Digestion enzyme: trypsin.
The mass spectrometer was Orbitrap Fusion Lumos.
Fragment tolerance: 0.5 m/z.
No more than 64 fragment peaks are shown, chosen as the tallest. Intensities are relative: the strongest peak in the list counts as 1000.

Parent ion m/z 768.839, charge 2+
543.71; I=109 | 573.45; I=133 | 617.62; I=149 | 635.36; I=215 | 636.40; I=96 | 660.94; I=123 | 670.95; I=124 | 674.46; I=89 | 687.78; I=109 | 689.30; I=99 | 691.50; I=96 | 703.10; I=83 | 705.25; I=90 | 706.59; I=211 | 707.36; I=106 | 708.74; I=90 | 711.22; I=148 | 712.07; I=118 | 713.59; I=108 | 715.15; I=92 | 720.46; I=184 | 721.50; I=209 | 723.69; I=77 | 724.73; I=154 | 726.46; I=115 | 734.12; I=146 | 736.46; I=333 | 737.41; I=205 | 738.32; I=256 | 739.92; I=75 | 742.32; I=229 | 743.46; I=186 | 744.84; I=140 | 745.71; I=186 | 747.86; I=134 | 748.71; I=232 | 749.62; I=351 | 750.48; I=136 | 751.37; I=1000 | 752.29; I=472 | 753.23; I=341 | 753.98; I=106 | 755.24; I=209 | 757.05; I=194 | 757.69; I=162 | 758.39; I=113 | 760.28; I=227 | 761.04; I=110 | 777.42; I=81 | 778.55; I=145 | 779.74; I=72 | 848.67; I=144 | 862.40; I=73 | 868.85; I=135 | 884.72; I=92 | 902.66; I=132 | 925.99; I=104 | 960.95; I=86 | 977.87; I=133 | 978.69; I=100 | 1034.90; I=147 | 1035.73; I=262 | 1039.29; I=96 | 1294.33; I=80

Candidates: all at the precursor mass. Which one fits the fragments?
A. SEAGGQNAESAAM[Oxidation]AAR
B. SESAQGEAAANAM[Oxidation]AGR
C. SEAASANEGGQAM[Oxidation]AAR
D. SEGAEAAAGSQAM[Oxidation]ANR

The answer is SESAQGEAAANAM[Oxidation]AGR, option B.

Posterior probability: 99%
Fragment assignments: 635.36 is y6 | 706.59 is y7 | 848.67 is y9 | 902.66 is b10 | 660.94 is y14^2+ | 689.30 is b7 | 636.40 is y6 iso1 | 777.42 is y8